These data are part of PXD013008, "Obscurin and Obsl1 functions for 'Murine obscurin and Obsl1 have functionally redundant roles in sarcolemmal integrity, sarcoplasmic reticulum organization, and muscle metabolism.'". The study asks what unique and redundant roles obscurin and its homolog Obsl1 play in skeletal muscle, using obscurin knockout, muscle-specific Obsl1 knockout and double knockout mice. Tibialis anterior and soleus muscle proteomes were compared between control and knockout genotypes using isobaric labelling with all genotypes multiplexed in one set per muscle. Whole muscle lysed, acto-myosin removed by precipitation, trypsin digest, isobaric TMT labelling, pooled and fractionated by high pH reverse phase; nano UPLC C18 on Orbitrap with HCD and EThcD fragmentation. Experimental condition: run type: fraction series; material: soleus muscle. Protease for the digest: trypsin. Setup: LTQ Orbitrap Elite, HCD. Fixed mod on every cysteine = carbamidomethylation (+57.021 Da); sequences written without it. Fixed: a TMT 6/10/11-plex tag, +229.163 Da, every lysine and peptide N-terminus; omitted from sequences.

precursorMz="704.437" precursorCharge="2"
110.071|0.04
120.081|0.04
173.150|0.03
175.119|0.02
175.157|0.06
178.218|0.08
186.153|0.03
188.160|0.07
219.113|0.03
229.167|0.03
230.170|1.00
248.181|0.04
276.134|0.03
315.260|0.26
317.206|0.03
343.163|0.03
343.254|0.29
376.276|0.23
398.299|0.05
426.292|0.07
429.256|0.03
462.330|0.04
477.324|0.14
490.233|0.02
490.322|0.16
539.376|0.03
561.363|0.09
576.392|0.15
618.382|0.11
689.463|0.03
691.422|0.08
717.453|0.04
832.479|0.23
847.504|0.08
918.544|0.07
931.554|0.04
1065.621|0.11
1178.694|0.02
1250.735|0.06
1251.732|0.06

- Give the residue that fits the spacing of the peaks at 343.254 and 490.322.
  Observed difference: 147.068. Matching residue: phenylalanine (F). Residue mass: 147.068.

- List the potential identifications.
  IFAGVDVTK
Confidence: 99%

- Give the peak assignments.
  120.081 F immonium, 219.113 internal FA, 230.170 tag ion, 276.134 internal FAG, 315.260 a1, 343.163 internal AGVD, 343.254 b1, 376.276 y1, 462.330 a2, 477.324 y2, 490.322 b2, 561.363 b3, 576.392 y3, 618.382 b4, 691.422 y4, 717.453 b5, 832.479 b6, 847.504 y6, 918.544 y7, 931.554 b7, 1065.621 y8

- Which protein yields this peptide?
  Succinate dehydrogenase [ubiquinone] flavoprotein subunit, mitochondrial (Sdha, Q8K2B3), residues 389 to 397.

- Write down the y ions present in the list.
  y1, y2, y3, y4, y6, y7 and y8.